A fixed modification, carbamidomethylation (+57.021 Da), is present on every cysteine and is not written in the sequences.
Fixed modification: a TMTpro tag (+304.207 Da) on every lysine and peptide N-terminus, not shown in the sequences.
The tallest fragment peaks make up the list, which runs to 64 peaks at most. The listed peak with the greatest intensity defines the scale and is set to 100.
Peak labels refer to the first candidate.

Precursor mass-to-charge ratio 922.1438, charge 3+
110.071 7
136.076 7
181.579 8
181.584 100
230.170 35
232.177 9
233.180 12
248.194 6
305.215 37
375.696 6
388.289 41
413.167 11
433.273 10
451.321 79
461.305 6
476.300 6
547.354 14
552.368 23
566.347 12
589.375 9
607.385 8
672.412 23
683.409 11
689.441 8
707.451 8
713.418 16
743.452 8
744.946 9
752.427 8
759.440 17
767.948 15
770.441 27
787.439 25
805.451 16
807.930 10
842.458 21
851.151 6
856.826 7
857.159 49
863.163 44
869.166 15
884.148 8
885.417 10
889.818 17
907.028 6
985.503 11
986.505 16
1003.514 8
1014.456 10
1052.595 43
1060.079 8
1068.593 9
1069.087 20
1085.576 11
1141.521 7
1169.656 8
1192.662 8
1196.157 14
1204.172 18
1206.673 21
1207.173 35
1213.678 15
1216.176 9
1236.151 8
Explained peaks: y(1) 451.321, y(2) 566.347, y(3) 713.418, y(4) 842.458, y(6) 1052.595, b(1) 433.273, b(2) 589.375, b(4) 885.417, b(5) 1014.456, b(3)-H3PO4 672.412, b(4)-H3PO4 787.439, b(8)-H3PO4++ 807.930, whole tag 305.215
Top hit: QRT(ph)DES(ph)VKPIEFDK, probability 99%
Calculated mass: 2763.4067 Da
Error: +1.0 ppm
Share of listed intensity explained: 27%
Bond coverage: 9 of 13
Protein's organism: Plasmodium falciparum
Measured neutral mass: 2763.410 Da
Residues whose order the peaks leave open: T3-D4, S6-K8, P9-I10

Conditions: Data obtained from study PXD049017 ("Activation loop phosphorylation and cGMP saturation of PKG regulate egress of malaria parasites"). Sample origin: Plasmodium falciparum 3D7. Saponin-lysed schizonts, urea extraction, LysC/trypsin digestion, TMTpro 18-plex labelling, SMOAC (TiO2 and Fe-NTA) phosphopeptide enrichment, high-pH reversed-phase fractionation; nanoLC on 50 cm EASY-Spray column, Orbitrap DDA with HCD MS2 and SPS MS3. Sample conditions: strain: 3D7; material: schizonts; treatment: compound 2 for 2 h then washout for 15 min; extract: phosphopeptides (SMOAC TiO2 and Fe-NTA), high pH reversed-phase fraction; tmt mix: PKG-GFP control, pkg T695A and pkg T695E lines (rapamycin treated), 3 biological x 2 technical replicates; fraction: 4. Proteolysis: trypsin. The mass spectrometer used was Orbitrap Eclipse, with HCD as the fragmentation method.